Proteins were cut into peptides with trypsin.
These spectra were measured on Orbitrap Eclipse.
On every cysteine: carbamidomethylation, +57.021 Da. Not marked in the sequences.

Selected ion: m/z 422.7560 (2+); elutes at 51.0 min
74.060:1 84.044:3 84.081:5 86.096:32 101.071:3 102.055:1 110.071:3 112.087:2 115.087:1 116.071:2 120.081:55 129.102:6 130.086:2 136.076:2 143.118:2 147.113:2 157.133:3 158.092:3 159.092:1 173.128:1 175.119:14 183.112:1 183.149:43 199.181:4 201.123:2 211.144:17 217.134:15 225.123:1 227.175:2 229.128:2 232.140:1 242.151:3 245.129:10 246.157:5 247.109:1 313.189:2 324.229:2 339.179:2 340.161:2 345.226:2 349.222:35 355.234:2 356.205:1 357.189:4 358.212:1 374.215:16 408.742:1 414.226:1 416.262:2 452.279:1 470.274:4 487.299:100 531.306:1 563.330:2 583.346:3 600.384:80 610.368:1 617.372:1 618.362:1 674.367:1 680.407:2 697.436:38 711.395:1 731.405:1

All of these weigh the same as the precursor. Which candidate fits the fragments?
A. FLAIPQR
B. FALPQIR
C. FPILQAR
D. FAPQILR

C

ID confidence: 99%
Peaks accounted for:
| m/z | ion |
|---|---|
| 84.044 | imm. Q-NH3 |
| 86.096 | imm. L/I |
| 101.071 | imm. Q |
| 112.087 | imm. R-NH3 |
| 120.081 | imm. F |
| 158.092 | y1-NH3 |
| 175.119 | y1 |
| 183.149 | int(PI-CO) |
| 199.181 | int(IL-CO) |
| 211.144 | int(PI) |
| 217.134 | a2 |
| 227.175 | int(IL) |
| 229.128 | y2-NH3 |
| 242.151 | int(LQ) |
| 245.129 | b2 |
| 246.157 | y2 |
| 313.189 | int(LQA) |
| 324.229 | int(PIL) |
| 349.222 | y6++ |
| 355.234 | int(ILQ) |
| 356.205 | y3-H2O |
| 357.189 | y3-NH3 |
| 358.212 | b3 |
| 374.215 | y3 |
| 470.274 | y4-NH3 |
| 487.299 | y4 |
| 600.384 | y5 |
| 680.407 | y6-NH3 |
| 697.436 | y6 |